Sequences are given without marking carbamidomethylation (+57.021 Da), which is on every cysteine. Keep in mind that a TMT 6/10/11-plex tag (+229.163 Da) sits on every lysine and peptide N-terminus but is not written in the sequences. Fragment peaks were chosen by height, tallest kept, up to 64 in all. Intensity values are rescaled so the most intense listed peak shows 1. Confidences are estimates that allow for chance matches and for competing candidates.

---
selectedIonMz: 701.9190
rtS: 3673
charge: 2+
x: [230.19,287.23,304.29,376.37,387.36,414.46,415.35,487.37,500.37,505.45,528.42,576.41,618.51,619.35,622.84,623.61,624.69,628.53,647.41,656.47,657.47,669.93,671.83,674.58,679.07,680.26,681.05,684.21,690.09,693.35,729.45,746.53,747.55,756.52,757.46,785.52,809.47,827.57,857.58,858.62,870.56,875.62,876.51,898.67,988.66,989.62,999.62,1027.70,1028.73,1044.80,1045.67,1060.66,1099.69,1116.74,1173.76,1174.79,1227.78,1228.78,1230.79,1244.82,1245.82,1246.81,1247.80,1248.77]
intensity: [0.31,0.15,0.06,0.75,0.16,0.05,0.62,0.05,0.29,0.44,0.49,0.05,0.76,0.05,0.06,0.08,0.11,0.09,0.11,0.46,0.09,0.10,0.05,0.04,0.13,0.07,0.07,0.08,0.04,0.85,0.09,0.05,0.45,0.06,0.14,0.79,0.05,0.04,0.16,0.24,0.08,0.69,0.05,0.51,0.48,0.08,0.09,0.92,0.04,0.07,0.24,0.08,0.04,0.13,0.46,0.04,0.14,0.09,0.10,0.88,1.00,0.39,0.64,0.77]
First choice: GQIQELEK
Match confidence: secure, 99%
Other contenders: none
Precursor error: +0.1 ppm
From protein: Centrosome-associated protein CEP250 (CEP250, Q9BV73)
Residues: 1442-1449
Species: Homo sapiens
Order not shown by the fragments: none
Fragment annotation: 1027.70 = b7, 693.35 = parent-H2O++, 785.52 = b5, 618.51 = y3, 376.37 = y1, 875.62 = y5, 415.35 = b2, 898.67 = b6, 528.42 = b3, 988.66 = y6, 656.47 = b4, 747.55 = y4, 505.45 = y2, 500.37 = a3, 858.62 = y5-NH3, 857.58 = y5-H2O, 387.36 = a2, 287.23 = b1, 1116.74 = y7, 628.53 = a4, 657.47 = b4 isotope, 999.62 = a7, 729.45 = y4-H2O, 989.62 = y6 isotope, 870.56 = a6, 487.37 = y2-H2O, 876.51 = y5 isotope, 619.35 = y3 isotope, 1028.73 = b7 isotope, 1099.69 = y7-NH3

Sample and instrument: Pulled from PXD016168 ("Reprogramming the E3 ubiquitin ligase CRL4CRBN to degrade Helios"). Origin (species): Homo sapiens. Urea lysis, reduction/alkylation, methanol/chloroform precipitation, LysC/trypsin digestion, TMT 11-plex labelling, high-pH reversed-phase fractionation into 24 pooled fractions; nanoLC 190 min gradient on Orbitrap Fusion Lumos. Enzyme used for proteolysis: trypsin. For these measurements the instrument was Orbitrap Fusion Lumos and fragmentation was done by CID. Fragment masses are of low resolution, good to about 0.5 m/z.